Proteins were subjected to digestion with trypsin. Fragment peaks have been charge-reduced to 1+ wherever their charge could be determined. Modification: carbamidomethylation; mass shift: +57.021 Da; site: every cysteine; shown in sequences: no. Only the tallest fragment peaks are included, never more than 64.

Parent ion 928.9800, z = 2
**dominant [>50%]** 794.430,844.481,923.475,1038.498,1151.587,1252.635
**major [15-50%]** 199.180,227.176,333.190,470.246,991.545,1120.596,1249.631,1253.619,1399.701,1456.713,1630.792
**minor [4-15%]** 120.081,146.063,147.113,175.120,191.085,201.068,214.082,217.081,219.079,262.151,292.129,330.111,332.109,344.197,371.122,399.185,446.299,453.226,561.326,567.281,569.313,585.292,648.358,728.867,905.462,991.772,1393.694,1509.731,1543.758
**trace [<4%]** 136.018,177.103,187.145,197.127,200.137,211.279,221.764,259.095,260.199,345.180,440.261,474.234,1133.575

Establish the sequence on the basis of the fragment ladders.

The precursor at m/z 928.9800 with charge 2+ has a neutral mass of 1855.945 Da.

The y-ion series, read from the C-terminus, with a start of 19.018 (water plus a proton):
y1 175.120: +156.102 = R
y2 262.151: +87.031 = S
y3 333.190: +71.039 = A
y4 470.246: +137.056 = H
y5 569.313: +99.067 = V
y7 794.430: +225.117 = a gap that may be P + Q (this step gives no order)
y8 923.475: +129.045 = E
y9 1038.498: +115.023 = D
y10 1151.587: +113.089 = L/I
y11 1252.635: +101.048 = T
y12 1399.701: +147.066 = F
y13 1456.713: +57.012 = G
y14 1543.758: +87.045 = S
y15 1630.792: +87.034 = S
MH+ minus the last y ion: 226.16 = a mass that would fit L/I + L/I

Sequence with mass gaps: [226.16]SSGFTLDE[225.117]VHASR. Each L may be isoleucine.

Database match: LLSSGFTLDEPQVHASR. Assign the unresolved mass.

The gap of 226.16 is LL, calculated 226.168.
The gap of 225.117 is PQ, calculated 225.111.
Peptide mass: 1855.943 Da (calculated).

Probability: 0.99
Fragment ions:
120.081 imm F
175.120 y1
199.180 a2
227.176 b2
262.151 y2
292.129 int. SGF
333.190 y3
345.180 int. LSSG
453.226 y4-17
470.246 y4
569.313 y5
728.867 y13^2
794.430 y7
905.462 y8-18
923.475 y8
1038.498 y9
1133.575 y10-18
1151.587 y10
1252.635 y11
1399.701 y12
1456.713 y13
1543.758 y14
1630.792 y15